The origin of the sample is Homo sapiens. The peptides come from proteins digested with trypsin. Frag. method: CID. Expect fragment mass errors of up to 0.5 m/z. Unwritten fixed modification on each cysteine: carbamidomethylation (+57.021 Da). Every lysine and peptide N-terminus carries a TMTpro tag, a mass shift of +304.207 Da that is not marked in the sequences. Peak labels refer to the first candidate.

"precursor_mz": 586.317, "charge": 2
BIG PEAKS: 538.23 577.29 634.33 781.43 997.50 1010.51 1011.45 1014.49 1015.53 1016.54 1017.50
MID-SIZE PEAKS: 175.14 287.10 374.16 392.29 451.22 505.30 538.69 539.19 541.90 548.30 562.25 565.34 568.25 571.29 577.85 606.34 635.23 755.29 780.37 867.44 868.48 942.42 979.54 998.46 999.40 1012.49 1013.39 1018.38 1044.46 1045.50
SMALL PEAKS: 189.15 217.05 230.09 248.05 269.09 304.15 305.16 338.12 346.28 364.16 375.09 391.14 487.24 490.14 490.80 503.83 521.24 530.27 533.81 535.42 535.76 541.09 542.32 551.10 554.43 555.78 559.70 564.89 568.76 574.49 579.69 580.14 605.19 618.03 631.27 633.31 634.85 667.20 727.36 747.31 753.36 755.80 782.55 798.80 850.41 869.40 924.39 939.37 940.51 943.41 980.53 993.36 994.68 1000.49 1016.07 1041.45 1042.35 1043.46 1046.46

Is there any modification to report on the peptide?
The answer is no.

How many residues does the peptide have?
Number of residues: 7.

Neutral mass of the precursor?
1170.619 Da, which is the difference m/z − 1.00728 multiplied by 2.

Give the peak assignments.
y1 +R at 175.14 | y2 +E at 304.15 | y3 +S at 391.14 | y4 +F at 538.23 | y5 +E at 667.20 | y6 +L at 780.37 | b1 +S at 392.29 | b2 +L at 505.30 | b3 +E at 634.33 | b4 +F at 781.43 | b5 +S at 868.48 | b6 +E at 997.50 | y2-NH3 at 287.10 | y3-NH3 at 374.16 | y4-NH3 at 521.24 | b2-H2O at 487.24 | b5-H2O at 850.41 | b6-H2O at 979.54 | a1 at 364.16 | a3 at 606.34 | prec-H2O^2 at 577.29 | y3-NH3 isotope at 375.09 | b4 isotope at 782.55 | b5 isotope at 869.40 | b6-H2O isotope at 980.53 | b6 isotope at 998.46

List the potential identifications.
SLEFSER
How sure: secure, 99%

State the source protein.
cAMP-dependent protein kinase type II-beta regulatory subunit (PRKAR2B, P31323), residues 279 to 285.

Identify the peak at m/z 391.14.
That peak, m/z 391.14, is y3: the last 3 residues (SER), charge 1+.